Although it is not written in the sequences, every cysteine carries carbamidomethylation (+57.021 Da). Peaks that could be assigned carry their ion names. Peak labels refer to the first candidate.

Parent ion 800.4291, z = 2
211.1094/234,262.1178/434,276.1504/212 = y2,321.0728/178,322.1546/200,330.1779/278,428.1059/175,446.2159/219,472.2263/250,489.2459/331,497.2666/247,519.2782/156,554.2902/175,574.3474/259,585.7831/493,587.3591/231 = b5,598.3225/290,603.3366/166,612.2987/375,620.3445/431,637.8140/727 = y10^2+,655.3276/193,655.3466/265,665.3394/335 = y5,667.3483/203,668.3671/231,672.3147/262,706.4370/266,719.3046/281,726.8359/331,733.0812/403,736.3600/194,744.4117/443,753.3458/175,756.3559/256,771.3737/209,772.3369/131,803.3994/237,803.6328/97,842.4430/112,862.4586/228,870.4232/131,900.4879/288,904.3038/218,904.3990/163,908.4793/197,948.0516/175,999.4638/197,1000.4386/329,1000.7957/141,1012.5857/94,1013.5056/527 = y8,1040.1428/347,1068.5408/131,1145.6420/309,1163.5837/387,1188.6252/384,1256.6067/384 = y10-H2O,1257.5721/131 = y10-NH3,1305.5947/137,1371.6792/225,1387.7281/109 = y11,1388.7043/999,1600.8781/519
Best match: IVLNFNPHFEIEK 90%
PTMs: none
Chemical formula: C76H114N18O20
Theoretical neutral mass: 1598.8457 Da
Error: -1.3 ppm
Matched intensity: 15%
Protein match: Neuropilin-2 (NRP2, O60462)

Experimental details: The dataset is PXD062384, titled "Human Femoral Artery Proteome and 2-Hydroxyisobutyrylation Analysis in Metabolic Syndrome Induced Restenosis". The sample was obtained from Homo sapiens. The digest was prepared with trypsin. The instrument used was timsTOF Pro. Where isotope peaks gave a fragment's charge, it was converted to its singly charged m/z.